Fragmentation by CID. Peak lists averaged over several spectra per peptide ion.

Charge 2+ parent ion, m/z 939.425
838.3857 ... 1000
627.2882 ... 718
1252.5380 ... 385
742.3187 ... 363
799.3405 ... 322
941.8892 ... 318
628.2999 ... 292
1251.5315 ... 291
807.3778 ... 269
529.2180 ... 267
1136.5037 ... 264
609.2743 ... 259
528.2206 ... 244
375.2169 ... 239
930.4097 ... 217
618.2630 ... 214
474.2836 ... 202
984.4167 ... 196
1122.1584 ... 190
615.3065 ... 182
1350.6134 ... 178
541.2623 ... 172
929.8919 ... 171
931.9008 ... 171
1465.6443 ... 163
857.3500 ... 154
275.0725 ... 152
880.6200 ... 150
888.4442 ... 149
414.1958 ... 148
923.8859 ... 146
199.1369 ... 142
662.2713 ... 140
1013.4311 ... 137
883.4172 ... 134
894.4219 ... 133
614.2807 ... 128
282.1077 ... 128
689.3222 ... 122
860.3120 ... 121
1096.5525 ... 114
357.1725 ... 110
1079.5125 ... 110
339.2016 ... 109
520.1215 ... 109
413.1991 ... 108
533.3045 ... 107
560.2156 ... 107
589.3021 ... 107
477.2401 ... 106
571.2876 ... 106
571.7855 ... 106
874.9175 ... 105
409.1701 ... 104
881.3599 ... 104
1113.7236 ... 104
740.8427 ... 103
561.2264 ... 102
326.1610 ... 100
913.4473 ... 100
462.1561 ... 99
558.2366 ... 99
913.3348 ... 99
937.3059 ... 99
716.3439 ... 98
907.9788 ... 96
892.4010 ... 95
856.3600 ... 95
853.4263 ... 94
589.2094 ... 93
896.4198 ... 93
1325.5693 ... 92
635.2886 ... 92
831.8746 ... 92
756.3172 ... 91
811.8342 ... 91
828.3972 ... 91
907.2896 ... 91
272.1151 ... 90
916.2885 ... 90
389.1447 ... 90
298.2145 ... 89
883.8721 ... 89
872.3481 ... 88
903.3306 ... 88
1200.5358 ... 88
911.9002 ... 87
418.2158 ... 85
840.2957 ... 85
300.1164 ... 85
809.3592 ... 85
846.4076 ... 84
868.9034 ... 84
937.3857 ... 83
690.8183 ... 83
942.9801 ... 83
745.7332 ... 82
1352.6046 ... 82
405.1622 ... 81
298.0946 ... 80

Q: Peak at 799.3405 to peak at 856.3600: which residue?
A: Subtraction gives 57.0195, which matches the residue mass of glycine (G) (57.0215).

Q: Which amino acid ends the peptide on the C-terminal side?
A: Lysine, K.

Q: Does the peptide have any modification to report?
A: Modifications to report: none.

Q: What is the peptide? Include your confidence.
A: {"DSPIDVDGGQSSMDVDIK": 0.99}

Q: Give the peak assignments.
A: 375.2169 y_3, 474.2836 y_4, 589.3021 y_5, 807.3778 y_7, 894.4219 y_8, 1079.5125 y_10, 1136.5037 y_11, 1251.5315 y_12, 1350.6134 y_13, 1465.6443 y_14, 838.3857 y_16++, 300.1164 b_3, 413.1991 b_4, 528.2206 b_5, 627.2882 b_6, 742.3187 b_7, 799.3405 b_8, 856.3600 b_9, 984.4167 b_10, 571.2876 y_5-H2O, 282.1077 b_3-H2O, 609.2743 b_6-H2O, 272.1151 a_3, 930.4097 parent-H2O++, 628.2999 b_6 M+1, 1252.5380 y_12 M+1

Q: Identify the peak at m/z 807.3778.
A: It is y_7 at m/z 807.3778: the last 7 residues (SMDVDIK), charge 1+.